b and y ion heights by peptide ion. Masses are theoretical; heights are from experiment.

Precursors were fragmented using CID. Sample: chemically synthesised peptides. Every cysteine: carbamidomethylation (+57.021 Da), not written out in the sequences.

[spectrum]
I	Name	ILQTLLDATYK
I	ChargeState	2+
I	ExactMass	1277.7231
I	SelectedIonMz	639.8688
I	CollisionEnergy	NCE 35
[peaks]
227.175,10 "b2"
299.148,1 "y5 2+"
310.176,9 "y2"
355.234,13 "b3"
411.224,11 "y3"
412.232,3 "y7 2+"
456.282,9 "b4"
482.261,12 "y4"
526.785,46 "y9 2+"
569.366,41 "b5"
583.327,6 "y10 2+"
597.288,38 "y5"
682.450,14 "b6"
710.372,100 "y6"
797.477,5 "b7"
823.456,18 "y7"
868.514,4 "b8"
924.504,43 "y8"
969.562,3 "b9"
1052.562,35 "y9"
1132.625,1 "b10"
1165.646,1 "y10"

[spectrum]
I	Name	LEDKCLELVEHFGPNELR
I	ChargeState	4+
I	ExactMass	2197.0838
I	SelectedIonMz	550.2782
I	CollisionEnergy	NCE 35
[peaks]
175.119,1 "y1"
209.126,1 "y3 2+"
243.134,18 "b2"
266.148,1 "y4 2+"
288.203,11 "y2"
314.674,5 "y5 2+"
323.647,1 "b5 2+"
323.835,1 "y8 3+"
343.185,2 "y6 2+"
358.161,3 "b3"
366.849,6 "y9 3+"
380.189,4 "b6 2+"
399.872,5 "y10 3+"
416.719,16 "y7 2+"
417.246,16 "y3"
437.567,18 "y11 3+"
444.710,26 "b7 2+"
456.227,2 "b11 3+"
480.581,2 "y12 3+"
485.249,11 "y8 2+"
486.256,5 "b4"
501.252,19 "b8 2+"
505.250,2 "b12 3+"
518.275,4 "y13 3+"
524.257,4 "b13 3+"
531.289,6 "y4"
556.608,1 "b14 3+"
571.619,1 "y14 3+"
599.304,43 "y10 2+"
614.317,6 "y15 3+"
615.308,5 "b10 2+"
628.341,10 "y5"
637.637,5 "b16 3+"
646.286,9 "b5"
655.846,100 "y11 2+"
675.331,1 "b17 3+"
683.837,18 "b11 2+"
685.363,18 "y6"
695.674,43 "y17 3+"
720.367,29 "y12 2+"
757.371,4 "b12 2+"
759.371,9 "b6"
776.910,5 "y13 2+"
785.882,7 "b13 2+"
832.431,8 "y7"
834.409,3 "b14 2+"
856.925,6 "y14 2+"
888.413,13 "b7"
891.430,4 "b15 2+"
955.951,1 "b16 2+"
969.490,1 "y8"
1001.497,3 "b8"
1043.007,1 "y17 2+"
1098.533,1 "y9"
1100.566,1 "b9"
1197.601,1 "y10"
1229.608,1 "b10"

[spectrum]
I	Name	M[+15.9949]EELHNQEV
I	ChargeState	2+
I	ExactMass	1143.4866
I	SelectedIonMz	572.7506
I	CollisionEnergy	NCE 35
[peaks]
247.129,1 "y2"
277.085,3 "b2"
370.190,1 "y6 2+"
375.187,1 "y3"
385.661,1 "b6 2+"
406.128,3 "b3"
434.712,1 "y7 2+"
449.690,8 "b7 2+"
489.230,2 "y4"
514.211,100 "b8 2+"
519.212,3 "b4"
626.289,4 "y5"
656.271,4 "b5"
739.373,3 "y6"
770.314,3 "b6"
868.416,4 "y7"
898.372,11 "b7"
997.458,1 "y8"
1027.415,2 "b8"